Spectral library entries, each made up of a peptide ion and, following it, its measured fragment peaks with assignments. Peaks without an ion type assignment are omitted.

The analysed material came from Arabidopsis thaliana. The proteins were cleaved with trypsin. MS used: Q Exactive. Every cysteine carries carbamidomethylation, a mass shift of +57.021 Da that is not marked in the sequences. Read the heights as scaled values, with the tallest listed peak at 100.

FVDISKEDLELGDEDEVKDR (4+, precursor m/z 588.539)
436.711	10	y7-18^2+
445.715	9	y7^2+
503.233	8	y8^2+
517.310	16	y4
531.741	40	y9^2+
597.287	11	y15^3+
628.342	4	y5-18
646.354	22	y5
652.800	11	y11^2+
663.992	7	y17^3+
702.340	63	y18^3+
709.346	10	y12^2+
761.377	29	y6
831.382	20	y14^2+
872.422	6	y7-18
890.423	23	y7
895.428	9	y15^2+
934.452	10	b8
938.942	36	y16^2+
987.450	15	y8-18
1005.448	27	y8
1029.519	7	b9-18
1044.469	14	y9-18
1062.469	100	y9
1175.560	45	y10
1304.603	12	y11
Assignment confidence: confident, 99%

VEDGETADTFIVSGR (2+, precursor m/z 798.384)
344.142	6	b3
531.328	11	y5
678.399	13	y6
779.439	28	y7
876.463	2	y8-18
894.472	43	y8
965.508	57	y9
1048.546	6	y10-18
1066.556	93	y10
1195.599	16	y11
1234.607	5	y12-18
1252.619	45	y12
1349.633	11	y13-18
1367.650	100	y13
1478.671	8	y14-18
1496.694	11	y14
Assignment confidence: confident, 99%